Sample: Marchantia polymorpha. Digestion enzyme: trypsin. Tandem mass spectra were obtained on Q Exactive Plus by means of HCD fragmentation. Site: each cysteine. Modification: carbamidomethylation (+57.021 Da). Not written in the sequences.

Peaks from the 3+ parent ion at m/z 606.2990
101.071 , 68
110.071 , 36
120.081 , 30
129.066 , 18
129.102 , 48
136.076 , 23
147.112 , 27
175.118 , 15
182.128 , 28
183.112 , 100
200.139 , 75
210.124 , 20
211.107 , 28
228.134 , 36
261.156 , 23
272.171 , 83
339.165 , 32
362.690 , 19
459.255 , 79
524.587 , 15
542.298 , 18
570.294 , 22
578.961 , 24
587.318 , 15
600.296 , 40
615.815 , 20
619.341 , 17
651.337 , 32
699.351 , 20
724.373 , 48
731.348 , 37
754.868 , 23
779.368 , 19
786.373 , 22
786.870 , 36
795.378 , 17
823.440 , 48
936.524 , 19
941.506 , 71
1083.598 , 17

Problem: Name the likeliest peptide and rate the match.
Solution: QVQCAM(ox)FIVHQPTNK 0.99

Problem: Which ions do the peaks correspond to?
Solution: 101.07: a1, 110.07: Imm-H, 120.08: Imm-F, 129.10: y1-H2O, 147.11: y1, 200.14: a2, 210.12: b2-H2O, 211.11: b2-NH3, 228.13: b2, 261.16: y2, 339.17: b3-NH3, 362.69: y6(2+), 459.26: y4, 542.30: y9(2+), 587.32: y5, 600.30: precursor-H2O(3+), 615.82: y10(2+), 619.34: y11-CH4SO(2+), 651.34: y11(2+), 699.35: y12-CH4SO(2+), 724.37: y6, 731.35: y12(2+), 786.37: y13-H2O(2+), 786.87: y13-NH3(2+), 795.38: y13(2+), 823.44: y7, 936.52: y8, 1083.60: y9

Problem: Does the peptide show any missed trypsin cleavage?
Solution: No site was missed.

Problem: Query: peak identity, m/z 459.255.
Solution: That's y4 at m/z 459.255, in other words the last 4 residues (PTNK), charge 1+.

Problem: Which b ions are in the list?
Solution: b2.

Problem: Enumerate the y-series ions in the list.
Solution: y1, y2, y4, y5, y6, y7, y8, y9, y10, y11, y12 and y13.